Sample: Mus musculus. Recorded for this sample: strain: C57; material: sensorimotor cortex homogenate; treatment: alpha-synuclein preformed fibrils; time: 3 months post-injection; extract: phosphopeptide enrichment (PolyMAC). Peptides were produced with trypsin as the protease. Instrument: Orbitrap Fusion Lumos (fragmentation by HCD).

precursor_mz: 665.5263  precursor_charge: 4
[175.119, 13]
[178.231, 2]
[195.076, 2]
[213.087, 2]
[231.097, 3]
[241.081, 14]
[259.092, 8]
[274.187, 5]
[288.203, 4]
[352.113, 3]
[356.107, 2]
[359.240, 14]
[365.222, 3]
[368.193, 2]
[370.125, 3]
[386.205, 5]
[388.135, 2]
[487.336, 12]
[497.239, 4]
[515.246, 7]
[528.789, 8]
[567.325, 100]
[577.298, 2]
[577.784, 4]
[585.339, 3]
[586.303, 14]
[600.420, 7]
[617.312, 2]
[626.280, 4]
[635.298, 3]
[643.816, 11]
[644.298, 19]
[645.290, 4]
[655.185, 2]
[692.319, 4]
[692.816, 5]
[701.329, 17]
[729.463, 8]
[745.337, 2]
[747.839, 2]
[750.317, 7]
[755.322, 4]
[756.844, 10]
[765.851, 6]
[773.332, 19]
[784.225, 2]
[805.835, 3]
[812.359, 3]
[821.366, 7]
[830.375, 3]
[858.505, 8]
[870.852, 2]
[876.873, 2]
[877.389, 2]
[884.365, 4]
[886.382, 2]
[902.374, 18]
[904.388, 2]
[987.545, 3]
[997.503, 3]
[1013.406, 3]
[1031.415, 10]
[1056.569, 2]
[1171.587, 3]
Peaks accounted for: 175.119 [y1 +R], 288.203 [y2 +I], 359.240 [y3 +A], 487.336 [y4 +K], 600.420 [y5 +I], 729.463 [y6 +E], 858.505 [y7 +E], 987.545 [y8 +E], 750.317 [y12^2], 386.205 [b4], 515.246 [b5 +E], 773.332 [b7 +EE], 902.374 [b8 +E], 1031.415 [b9 +E], 1056.569 [y9-98], 528.789 [y9-98^2], 1171.587 [y10-98], 586.303 [y10-98^2], 643.816 [y11-98^2], 701.329 [y12-98^2], 765.851 [y13-98^2], 805.835 [y13-18^2], 830.375 [y14-98^2], 870.852 [y14-17^2], 368.193 [b4-18], 497.239 [b5-18], 626.280 [b6-18], 755.322 [b7-18], 884.365 [b8-18], 1013.406 [b9-18], 745.337 [a7], 231.097 [int(EE-28)], 241.081 [int(EE-18)], 259.092 [int(EE)], 370.125 [int(EEE-18)], 388.135 [int(EEE)]
Likeliest peptide: KGAEEEEEEEDDDS(ph)EEEIKAIR, 0.99
Mods: phosphorylation on S14 | Formula: C103H164N27O53P | Intensity explained: 56% | Bonds covered: 14 of 21 | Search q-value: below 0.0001 | Protein: Dematin (Dmtn, Q9WV69) | Organism: Mus musculus | Residues the ladder does not order: K1-E4, D11-S14